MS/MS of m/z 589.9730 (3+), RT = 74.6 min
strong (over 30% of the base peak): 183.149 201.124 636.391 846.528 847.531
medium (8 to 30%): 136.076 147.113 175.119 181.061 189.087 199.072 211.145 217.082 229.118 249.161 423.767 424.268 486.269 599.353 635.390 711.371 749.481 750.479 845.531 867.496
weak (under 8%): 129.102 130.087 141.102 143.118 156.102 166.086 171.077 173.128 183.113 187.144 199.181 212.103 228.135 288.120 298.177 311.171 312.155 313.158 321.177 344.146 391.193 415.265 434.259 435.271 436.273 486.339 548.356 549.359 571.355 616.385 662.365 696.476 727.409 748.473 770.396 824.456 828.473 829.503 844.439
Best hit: DLSEAFTHPIYSFLK
Reliability: 90%
Could also be: none
PTMs: none | Monoisotopic mass: 1766.8879 Da | Explained intensity: 19% | Bond coverage: 4 of 14 | Neutral mass: 1766.897 Da | Stretches of unproven order: D1-L2, S3-E4, A5-H8, P9-L14
Fragment annotation: a2 = 201.124, y7 = 867.496, Imm-Y = 136.076, b2 = 229.118, y1 = 147.113, y13++ = 770.396, y1-H2O = 129.102, y1-NH3 = 130.087, y7++ = 434.259, y11++ = 662.365

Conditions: The peptides come from proteins digested with trypsin. Peptides were fragmented with HCD.